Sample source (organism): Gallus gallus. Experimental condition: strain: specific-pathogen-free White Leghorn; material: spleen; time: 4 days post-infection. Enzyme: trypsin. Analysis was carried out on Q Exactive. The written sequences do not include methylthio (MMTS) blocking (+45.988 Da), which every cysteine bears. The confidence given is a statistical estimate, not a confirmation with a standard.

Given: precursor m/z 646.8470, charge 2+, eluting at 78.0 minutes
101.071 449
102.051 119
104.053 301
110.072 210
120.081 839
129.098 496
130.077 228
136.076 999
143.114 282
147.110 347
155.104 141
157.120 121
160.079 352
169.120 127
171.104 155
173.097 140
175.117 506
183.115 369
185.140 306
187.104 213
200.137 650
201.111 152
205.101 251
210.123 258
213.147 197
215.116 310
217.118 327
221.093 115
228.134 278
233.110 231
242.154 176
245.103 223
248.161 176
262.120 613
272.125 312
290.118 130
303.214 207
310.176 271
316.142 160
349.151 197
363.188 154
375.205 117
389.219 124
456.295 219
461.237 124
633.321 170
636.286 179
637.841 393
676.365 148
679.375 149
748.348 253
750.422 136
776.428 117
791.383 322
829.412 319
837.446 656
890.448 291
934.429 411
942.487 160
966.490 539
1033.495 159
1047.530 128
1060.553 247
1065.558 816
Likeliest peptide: QVVESAYEVIR [confident]
Mods: none; Molecular formula: C57H93N15O19; Organism: Gallus gallus; Order taken from the database: Q1-V2, S5-A6, Y7-I10
Marked peaks:
101.071 → a1
136.076 → imm Y
175.117 → y1
200.137 → a2
210.123 → b2-H2O
228.134 → b2
310.176 → b3-NH3
637.841 → p-H2O^2
679.375 → y5
837.446 → y7
966.490 → y8
1065.558 → y9
Likely also present: MTGLVDEAIDTK/2 at m/z 646.82, with y2 248.161, b3 290.118, y3 363.188, y7 791.383, y8 890.448, y10 1060.553